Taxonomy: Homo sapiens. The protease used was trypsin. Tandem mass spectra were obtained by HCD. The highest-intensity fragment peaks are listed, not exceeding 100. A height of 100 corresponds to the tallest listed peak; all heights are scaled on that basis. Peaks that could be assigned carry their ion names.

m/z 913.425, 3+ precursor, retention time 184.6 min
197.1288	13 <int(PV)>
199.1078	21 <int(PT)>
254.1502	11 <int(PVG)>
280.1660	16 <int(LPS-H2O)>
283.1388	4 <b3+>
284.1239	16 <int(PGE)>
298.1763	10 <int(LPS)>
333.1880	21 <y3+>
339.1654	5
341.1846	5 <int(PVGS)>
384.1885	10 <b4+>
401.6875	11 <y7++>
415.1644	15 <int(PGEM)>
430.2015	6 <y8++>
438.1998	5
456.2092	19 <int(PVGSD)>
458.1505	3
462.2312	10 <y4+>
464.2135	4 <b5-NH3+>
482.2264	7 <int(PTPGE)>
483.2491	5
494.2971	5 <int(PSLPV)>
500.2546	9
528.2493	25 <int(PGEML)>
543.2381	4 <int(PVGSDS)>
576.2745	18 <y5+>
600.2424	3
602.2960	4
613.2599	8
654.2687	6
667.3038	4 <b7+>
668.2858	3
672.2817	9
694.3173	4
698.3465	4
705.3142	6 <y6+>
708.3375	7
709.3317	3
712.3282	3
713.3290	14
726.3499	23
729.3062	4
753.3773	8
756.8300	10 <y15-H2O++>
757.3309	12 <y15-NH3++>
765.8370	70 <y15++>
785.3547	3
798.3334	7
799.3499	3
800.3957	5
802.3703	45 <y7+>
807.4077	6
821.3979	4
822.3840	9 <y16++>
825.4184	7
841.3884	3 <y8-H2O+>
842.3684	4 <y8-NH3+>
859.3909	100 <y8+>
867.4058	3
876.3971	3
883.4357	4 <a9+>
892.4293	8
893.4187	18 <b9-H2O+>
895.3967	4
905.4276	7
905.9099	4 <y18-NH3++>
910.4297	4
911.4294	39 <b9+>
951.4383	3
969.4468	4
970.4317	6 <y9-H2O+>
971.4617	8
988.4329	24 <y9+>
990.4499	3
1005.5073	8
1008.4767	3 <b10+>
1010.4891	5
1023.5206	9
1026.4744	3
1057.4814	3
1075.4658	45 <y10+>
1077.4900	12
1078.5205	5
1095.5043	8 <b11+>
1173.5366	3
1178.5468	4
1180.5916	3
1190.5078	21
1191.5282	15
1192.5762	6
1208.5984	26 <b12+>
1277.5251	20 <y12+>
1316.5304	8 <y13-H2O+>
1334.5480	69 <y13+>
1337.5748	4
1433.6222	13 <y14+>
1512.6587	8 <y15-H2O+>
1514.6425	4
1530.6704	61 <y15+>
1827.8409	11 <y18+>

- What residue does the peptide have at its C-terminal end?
  R, arginine.

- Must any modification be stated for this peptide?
  No.

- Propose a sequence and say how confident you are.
  GQPTPGEMLPSLPVGSDSEGPENEGTR
Assignment confidence: 99%
Lower-ranked matches: none in contention

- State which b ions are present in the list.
  b3, b4, b7, b9, b10, b11 and b12.

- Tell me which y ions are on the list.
  y3, y4, y5, y6, y7, y8, y9, y10, y12, y13, y14, y15, y16 and y18.

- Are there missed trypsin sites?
  No missed sites.